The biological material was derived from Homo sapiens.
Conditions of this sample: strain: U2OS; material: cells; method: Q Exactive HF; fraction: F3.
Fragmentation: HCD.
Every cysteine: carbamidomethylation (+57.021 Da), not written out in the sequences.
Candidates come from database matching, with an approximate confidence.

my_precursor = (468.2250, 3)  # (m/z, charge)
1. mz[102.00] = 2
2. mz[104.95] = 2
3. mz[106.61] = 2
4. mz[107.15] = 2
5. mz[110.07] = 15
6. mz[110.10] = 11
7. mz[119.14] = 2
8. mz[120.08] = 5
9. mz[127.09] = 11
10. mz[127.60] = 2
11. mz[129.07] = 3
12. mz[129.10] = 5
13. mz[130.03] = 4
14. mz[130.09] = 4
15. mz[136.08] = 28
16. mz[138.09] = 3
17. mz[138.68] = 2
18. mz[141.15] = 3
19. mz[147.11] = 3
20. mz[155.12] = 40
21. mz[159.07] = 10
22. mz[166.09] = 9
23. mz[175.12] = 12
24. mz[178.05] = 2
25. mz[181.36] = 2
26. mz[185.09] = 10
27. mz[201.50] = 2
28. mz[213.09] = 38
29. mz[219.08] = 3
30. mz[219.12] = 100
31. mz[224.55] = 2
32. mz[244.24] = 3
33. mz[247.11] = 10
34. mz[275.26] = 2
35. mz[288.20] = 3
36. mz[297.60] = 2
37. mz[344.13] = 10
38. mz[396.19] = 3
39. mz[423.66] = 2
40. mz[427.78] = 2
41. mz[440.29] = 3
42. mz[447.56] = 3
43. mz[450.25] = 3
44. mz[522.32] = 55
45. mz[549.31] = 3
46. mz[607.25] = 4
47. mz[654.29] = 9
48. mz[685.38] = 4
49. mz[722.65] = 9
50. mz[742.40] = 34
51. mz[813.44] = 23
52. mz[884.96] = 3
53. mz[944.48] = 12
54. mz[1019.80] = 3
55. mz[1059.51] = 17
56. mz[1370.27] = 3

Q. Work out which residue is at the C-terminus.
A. Residue: arginine (R).

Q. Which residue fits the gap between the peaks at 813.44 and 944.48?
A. Observed difference: 131.04. Matching residue: methionine (M). Residue mass: 131.04.

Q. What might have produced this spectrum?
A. M(+15.99)VPDMAGYPHIR
Confidence in the match: confident

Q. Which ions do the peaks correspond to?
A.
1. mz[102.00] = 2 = none
2. mz[104.95] = 2 = none
3. mz[106.61] = 2 = none
4. mz[107.15] = 2 = none
5. mz[110.07] = 15 = immonium H
6. mz[110.10] = 11 = none
7. mz[119.14] = 2 = none
8. mz[120.08] = 5 = none
9. mz[127.09] = 11 = none
10. mz[127.60] = 2 = none
11. mz[129.07] = 3 = internal AG
12. mz[129.10] = 5 = none
13. mz[130.03] = 4 = none
14. mz[130.09] = 4 = none
15. mz[136.08] = 28 = immonium Y
16. mz[138.09] = 3 = none
17. mz[138.68] = 2 = none
18. mz[141.15] = 3 = none
19. mz[147.11] = 3 = none
20. mz[155.12] = 40 = none
21. mz[159.07] = 10 = none
22. mz[166.09] = 9 = none
23. mz[175.12] = 12 = y1
24. mz[178.05] = 2 = none
25. mz[181.36] = 2 = none
26. mz[185.09] = 10 = internal PD-CO
27. mz[201.50] = 2 = none
28. mz[213.09] = 38 = internal PD
29. mz[219.08] = 3 = none
30. mz[219.12] = 100 = a2
31. mz[224.55] = 2 = none
32. mz[244.24] = 3 = none
33. mz[247.11] = 10 = b2
34. mz[275.26] = 2 = none
35. mz[288.20] = 3 = y2
36. mz[297.60] = 2 = none
37. mz[344.13] = 10 = internal PDM
38. mz[396.19] = 3 = none
39. mz[423.66] = 2 = none
40. mz[427.78] = 2 = none
41. mz[440.29] = 3 = none
42. mz[447.56] = 3 = none
43. mz[450.25] = 3 = none
44. mz[522.32] = 55 = y4
45. mz[549.31] = 3 = none
46. mz[607.25] = 4 = none
47. mz[654.29] = 9 = b7-CH4SO
48. mz[685.38] = 4 = y5
49. mz[722.65] = 9 = none
50. mz[742.40] = 34 = y6
51. mz[813.44] = 23 = y7
52. mz[884.96] = 3 = none
53. mz[944.48] = 12 = y8
54. mz[1019.80] = 3 = none
55. mz[1059.51] = 17 = y9
56. mz[1370.27] = 3 = none

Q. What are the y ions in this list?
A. y1, y2, y4, y5, y6, y7, y8 and y9.

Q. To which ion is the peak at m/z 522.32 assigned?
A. m/z 522.32: y4, the last 4 residues (PHIR), charge 1+.

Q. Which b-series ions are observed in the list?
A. b2.

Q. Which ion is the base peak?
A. Identity of m/z 219.12: a2 - the first 2 residues (MV), charge 1+, minus CO.